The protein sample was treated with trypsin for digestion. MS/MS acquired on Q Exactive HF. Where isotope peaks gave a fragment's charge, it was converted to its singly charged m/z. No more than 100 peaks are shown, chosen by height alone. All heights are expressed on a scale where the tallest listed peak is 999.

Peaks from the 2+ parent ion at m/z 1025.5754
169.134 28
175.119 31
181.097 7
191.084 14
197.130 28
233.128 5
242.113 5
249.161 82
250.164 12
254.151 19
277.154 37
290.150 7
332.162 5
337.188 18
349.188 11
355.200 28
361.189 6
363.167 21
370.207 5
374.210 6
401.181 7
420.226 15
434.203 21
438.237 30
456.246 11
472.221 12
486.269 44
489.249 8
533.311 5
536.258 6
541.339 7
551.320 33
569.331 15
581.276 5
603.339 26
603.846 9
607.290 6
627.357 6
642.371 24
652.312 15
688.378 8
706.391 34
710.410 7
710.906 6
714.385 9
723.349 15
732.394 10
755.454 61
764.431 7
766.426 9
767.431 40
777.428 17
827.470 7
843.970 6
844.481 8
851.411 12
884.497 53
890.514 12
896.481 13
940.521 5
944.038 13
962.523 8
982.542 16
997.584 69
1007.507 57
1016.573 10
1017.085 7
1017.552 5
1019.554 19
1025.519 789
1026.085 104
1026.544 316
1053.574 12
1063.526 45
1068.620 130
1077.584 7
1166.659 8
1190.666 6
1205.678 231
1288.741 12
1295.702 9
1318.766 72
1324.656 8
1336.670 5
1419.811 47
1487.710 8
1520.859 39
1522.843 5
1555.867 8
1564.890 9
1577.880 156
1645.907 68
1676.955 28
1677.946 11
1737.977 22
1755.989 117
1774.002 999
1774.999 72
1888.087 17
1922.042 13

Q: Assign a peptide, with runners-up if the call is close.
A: YIPVGTTIHAIELRPGGGAK
How sure: 0.99
Other contenders: n/a

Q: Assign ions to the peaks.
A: 1774.002: y_18+; 1205.678: y_12+; 1577.880: y_16+; 1068.620: y_11+; 1755.989: y_18-H2O+; 249.161: a_2+; 1318.766: y_13+; 1774.999: y_18+ isotope; 997.584: y_10+; 755.454: y_8+; 884.497: y_9+; 1419.811: y_14+; 486.269: y_6+; 1520.859: y_15+; 277.154: b_2+; 169.134: int PV-CO; 1676.955: y_17+; 355.200: int PVGT; 197.130: int PV; 603.339: y_12++; 642.371: y_7+; 254.151: int PVG; 982.542: b_9+; 569.331: int PVGTTI; 1053.574: b_10+; 250.164: a_2+ isotope; 456.246: int PVGTT; 1677.946: y_17+ isotope; 732.394: b_7+; 1016.573: precursor-H2O++; 1564.890: b_14+; 714.385: b_7-H2O+; 603.846: y_12++ isotope; 1295.702: b_12+; 1166.659: b_11+; 710.410: y_14++; 827.470: b_8-H2O+; 374.210: b_3+; 710.906: y_14++ isotope

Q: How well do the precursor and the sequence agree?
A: The theoretical m/z is 1025.5758, which gives an error of -0.4 ppm.

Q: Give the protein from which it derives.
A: Large ribosomal subunit protein uL2 (rplB, A0ABY3Z3Q2), residues 135 to 154.

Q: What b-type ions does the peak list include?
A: b2, b3, b7, b9, b10, b11, b12 and b14.